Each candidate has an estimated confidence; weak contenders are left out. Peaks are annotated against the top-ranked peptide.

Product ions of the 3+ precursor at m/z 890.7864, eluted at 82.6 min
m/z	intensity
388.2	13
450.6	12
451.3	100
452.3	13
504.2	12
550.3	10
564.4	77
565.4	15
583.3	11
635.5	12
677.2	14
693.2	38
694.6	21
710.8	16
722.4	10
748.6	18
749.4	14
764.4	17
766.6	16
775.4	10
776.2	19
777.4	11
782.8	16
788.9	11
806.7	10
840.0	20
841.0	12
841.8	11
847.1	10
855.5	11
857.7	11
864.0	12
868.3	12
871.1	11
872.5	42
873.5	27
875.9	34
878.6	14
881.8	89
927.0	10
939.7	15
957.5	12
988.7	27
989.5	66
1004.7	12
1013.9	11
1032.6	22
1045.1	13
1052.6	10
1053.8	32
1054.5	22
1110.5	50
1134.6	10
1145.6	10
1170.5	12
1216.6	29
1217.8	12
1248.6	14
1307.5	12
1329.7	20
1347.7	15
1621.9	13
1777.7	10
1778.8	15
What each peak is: 451.3: y1 +K[TMTpro] | 564.4: y2 +L | 693.2: y3 +E | 764.4: y4 +A | 1621.9: y11 | 875.9: y12²⁺ +Q | 1307.5: b9 | 710.8: b10²⁺ +L | 775.4: b11²⁺ +E | 840.0: b12²⁺ +E | 1777.7: b13 +V | 989.5: b15²⁺ +Q[Deamidated]A | 1053.8: b16²⁺ +E | 1110.5: b17²⁺ +L | 1045.1: b16-H2O²⁺ | 452.3: y1 M+1 | 565.4: y2 M+1
Matches:
1. [TMTpro]-MSPDEGQEELEEVQ[Deamidated]AELK[TMTpro]: tentative
2. [TMTpro]-MSPDEGQEELEEVQAELK[TMTpro] with an M+1 precursor: speculative

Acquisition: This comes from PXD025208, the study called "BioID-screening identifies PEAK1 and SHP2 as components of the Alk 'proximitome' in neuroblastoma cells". Taxonomy: Homo sapiens. The proteins had been digested by trypsin. Data were collected with CID fragmentation on Orbitrap Fusion Lumos. Expect fragment mass errors of up to 0.5 m/z.